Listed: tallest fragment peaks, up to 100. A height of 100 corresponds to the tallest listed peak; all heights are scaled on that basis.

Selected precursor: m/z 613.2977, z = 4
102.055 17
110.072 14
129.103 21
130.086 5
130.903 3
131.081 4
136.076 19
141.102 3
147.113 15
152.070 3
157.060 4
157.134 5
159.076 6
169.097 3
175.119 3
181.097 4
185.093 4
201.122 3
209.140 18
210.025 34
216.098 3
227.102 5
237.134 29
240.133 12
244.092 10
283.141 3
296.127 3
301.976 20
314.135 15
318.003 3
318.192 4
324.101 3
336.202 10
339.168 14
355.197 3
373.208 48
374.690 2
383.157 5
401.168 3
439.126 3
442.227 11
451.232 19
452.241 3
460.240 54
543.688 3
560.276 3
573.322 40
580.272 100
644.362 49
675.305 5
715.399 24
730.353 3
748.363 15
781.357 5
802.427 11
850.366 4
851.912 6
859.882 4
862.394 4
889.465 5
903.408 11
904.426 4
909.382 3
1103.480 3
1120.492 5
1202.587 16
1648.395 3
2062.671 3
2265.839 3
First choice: HVVDEPANEEKPSESSAALSPEK (99%)
Mods: none | Monoisotopic mass: 2449.1609 Da | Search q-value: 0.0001 | Precursor neutral mass: 2449.162 Da
Fragment ions: b5+ = 580.272; y4+ = 460.240; y6+ = 644.362; y3+ = 373.208; y5+ = 573.322; b2+ = 237.134; y7+ = 715.399; y1-H2O+ = 129.103; b4+ = 451.232; a2+ = 209.140; imm(E) = 102.055; y12+ = 1202.587; b7+ = 748.363; internal-PSE = 314.135; y1+ = 147.113; b6++ = 339.168; imm(H) = 110.072; y8+ = 802.427; y4-H2O+ = 442.227; internal-NE = 244.092; b3+ = 336.202; y16++ = 851.912; internal-SA = 159.076; y1-NH3+ = 130.086; y9+ = 889.465; b10+ = 1120.492; internal-EP = 227.102; b14++ = 781.357; internal-SA-CO = 131.081; b3-H2O+ = 318.192; b8+ = 862.394; b16-NH3++ = 859.882; internal-PS = 185.093; b7-H2O+ = 730.353; y3-H2O+ = 355.197; internal-PA = 169.097; internal-PAN = 283.141; internal-PSES = 401.168; internal-PA-CO = 141.102; b10-NH3+ = 1103.480; internal-NE-CO = 216.098; internal-LS = 201.122; b7++ = 374.690

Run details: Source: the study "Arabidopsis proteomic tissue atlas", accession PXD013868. This sample is of Arabidopsis thaliana origin. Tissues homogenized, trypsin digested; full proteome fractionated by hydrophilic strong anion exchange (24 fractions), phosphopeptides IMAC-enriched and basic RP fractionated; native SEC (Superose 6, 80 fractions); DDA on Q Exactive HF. Recorded for this sample: strain: Columbia-0; genotype: wild type. The proteins were cleaved with trypsin. Measured on Q Exactive HF (HCD).